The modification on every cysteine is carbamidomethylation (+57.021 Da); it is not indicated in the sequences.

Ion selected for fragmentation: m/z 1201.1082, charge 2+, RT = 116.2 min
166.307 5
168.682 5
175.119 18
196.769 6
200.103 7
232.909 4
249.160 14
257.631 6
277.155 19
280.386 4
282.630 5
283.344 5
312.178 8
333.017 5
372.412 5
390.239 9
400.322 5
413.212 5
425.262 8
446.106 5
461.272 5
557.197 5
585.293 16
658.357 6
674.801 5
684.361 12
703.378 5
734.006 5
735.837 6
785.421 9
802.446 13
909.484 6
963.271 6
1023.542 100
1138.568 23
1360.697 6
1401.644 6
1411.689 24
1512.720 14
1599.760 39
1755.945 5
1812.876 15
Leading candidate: YLLAQNVSTCIDPLEVCLHR, probability 99%
Formula: C104H169N29O32S2
Calculated mass: 2400.1930 Da
Matched intensity: 76%
Bonds covered: 15 of 19
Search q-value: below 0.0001
Measured neutral mass: 2400.202 Da
Stretches of unproven order: Y1-L2, C10-I11, P13-E15
Fragment matches: y1 = 175.12 | internal-AQ = 200.10 | a2 = 249.16 | b2 = 277.16 | y2 = 312.18 | b3 = 390.24 | internal-AQNV = 413.21 | y3 = 425.26 | b4 = 461.27 | y4 = 585.29 | y5 = 684.36 | b6 = 703.38 | b7-17 = 785.42 | b7 = 802.45 | y8 = 1023.54 | y9 = 1138.57 | y11 = 1411.69 | y12 = 1512.72 | y13 = 1599.76 | y15 = 1812.88

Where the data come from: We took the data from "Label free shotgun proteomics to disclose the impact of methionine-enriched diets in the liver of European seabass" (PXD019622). In terms of species, the sample is from Dicentrarchus labrax. Cleaved with trypsin. Source instrument: Q Exactive.